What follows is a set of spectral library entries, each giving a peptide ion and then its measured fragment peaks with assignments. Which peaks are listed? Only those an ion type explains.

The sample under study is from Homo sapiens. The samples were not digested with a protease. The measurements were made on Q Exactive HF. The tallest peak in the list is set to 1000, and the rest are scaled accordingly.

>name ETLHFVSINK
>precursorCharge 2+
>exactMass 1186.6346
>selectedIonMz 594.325
84.045 = 74 [imm E-H2O]
84.081 = 601 [imm K-NH3]
86.097 = 1000 [imm L/I]
87.056 = 82 [imm N]
102.056 = 87 [a1]
110.072 = 395 [imm H]
129.103 = 983 [y1-H2O]
130.087 = 188 [y1-NH3]
147.113 = 213 [y1]
213.088 = 104 [b2-H2O]
261.157 = 290 [y2]
461.272 = 104 [y4]
463.232 = 91 [b4-H2O]
481.240 = 143 [b4]
560.339 = 163 [y5]
610.300 = 114 [b5-H2O]
628.311 = 102 [b5]
707.409 = 269 [y6]
709.365 = 160 [b6-H2O]
796.395 = 189 [b7-H2O]
814.410 = 87 [b7]
844.468 = 158 [y7]
909.478 = 79 [b8-H2O]
$$$$
Confidence in the match: high, 99%